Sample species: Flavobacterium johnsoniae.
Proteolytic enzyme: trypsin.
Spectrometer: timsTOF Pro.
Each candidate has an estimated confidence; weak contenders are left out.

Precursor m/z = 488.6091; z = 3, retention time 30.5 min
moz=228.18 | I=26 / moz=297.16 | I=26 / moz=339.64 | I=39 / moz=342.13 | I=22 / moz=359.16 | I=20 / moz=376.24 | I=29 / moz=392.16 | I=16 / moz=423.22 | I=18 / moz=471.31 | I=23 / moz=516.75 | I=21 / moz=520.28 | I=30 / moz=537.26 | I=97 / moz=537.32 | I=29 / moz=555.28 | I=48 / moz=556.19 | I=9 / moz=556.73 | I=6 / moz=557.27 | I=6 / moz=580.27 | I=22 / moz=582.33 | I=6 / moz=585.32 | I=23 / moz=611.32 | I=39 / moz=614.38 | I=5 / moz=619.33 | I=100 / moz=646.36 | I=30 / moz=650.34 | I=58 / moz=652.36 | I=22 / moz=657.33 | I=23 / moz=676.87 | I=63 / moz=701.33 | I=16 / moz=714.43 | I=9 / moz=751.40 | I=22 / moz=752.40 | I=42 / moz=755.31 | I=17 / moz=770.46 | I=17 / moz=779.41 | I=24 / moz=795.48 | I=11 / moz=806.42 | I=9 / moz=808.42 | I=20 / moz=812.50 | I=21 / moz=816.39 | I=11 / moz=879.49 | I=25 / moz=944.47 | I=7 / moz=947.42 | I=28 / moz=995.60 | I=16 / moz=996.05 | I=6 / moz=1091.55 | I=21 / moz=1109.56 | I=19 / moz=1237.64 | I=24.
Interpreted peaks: y10^2 at 619.33 | y4 at 537.26 | y5 at 650.34 | y9^2 at 555.28 | y7 at 879.49 | y10 at 1237.64 | b5 at 585.32 | y6 at 751.40 | y9-18 at 1091.55 | y9 at 1109.56 | y3 at 423.22
Rank 1: ILKDDKTLNEFK
Est. probability: 0.99
Modifications: none
Bonds covered: 7 of 11
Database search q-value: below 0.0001
Organism: Flavobacterium johnsoniae